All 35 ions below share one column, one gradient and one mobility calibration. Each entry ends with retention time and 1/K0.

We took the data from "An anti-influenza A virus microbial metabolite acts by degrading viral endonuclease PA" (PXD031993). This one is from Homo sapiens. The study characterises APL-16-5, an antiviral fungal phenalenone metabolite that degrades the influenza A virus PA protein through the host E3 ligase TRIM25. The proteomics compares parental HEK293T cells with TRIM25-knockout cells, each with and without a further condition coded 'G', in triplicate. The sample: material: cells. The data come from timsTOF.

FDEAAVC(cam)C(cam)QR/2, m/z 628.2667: 19.2 min, 1/K0 0.915
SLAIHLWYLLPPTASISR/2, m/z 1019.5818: 82.9 min, 1/K0 1.221
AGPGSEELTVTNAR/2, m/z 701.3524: 24.8 min, 1/K0 0.981
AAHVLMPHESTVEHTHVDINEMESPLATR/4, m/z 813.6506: 43.5 min, 1/K0 0.978
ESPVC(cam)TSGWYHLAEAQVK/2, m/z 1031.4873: 54.1 min, 1/K0 1.184
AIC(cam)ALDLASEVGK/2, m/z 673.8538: 57.6 min, 1/K0 0.994
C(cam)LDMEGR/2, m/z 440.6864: 14.8 min, 1/K0 0.806
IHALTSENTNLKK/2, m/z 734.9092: 10.9 min, 1/K0 1.049
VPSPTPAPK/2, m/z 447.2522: 11.6 min, 1/K0 0.806
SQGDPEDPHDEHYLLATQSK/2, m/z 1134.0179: 25.6 min, 1/K0 1.217
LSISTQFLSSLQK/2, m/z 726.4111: 70.6 min, 1/K0 1.017
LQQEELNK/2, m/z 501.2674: 10.0 min, 1/K0 0.848
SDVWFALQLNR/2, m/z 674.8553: 74.7 min, 1/K0 0.958
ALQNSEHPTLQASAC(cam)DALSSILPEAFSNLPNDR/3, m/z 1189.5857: 83.4 min, 1/K0 1.120
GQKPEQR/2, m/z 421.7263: 1.8 min, 1/K0 0.769
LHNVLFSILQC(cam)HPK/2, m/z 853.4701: 59.2 min, 1/K0 1.162
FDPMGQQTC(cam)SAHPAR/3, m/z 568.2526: 19.6 min, 1/K0 0.825
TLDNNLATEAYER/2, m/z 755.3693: 34.8 min, 1/K0 1.037
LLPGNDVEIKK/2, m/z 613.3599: 25.0 min, 1/K0 0.960
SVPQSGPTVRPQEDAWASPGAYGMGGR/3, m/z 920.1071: 46.4 min, 1/K0 0.982
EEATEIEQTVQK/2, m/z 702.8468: 23.6 min, 1/K0 0.973
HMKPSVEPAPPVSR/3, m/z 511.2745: 15.0 min, 1/K0 0.884
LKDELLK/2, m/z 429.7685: 17.2 min, 1/K0 0.807
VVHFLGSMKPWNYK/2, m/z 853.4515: 47.3 min, 1/K0 1.143
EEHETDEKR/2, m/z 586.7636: 2.0 min, 1/K0 0.898
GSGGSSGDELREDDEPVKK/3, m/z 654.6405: 9.4 min, 1/K0 0.922
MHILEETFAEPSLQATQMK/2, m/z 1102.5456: 59.4 min, 1/K0 1.235
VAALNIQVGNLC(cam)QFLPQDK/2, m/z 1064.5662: 80.7 min, 1/K0 1.197
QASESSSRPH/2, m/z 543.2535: 3.2 min, 1/K0 0.867
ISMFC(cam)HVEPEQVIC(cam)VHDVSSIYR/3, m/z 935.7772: 63.7 min, 1/K0 1.074
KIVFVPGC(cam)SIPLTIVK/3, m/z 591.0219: 70.6 min, 1/K0 0.913
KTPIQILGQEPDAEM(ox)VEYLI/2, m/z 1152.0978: 81.9 min, 1/K0 1.282
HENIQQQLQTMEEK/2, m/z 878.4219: 33.0 min, 1/K0 1.085
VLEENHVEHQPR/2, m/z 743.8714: 7.7 min, 1/K0 1.044
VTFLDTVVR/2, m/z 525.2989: 57.4 min, 1/K0 0.861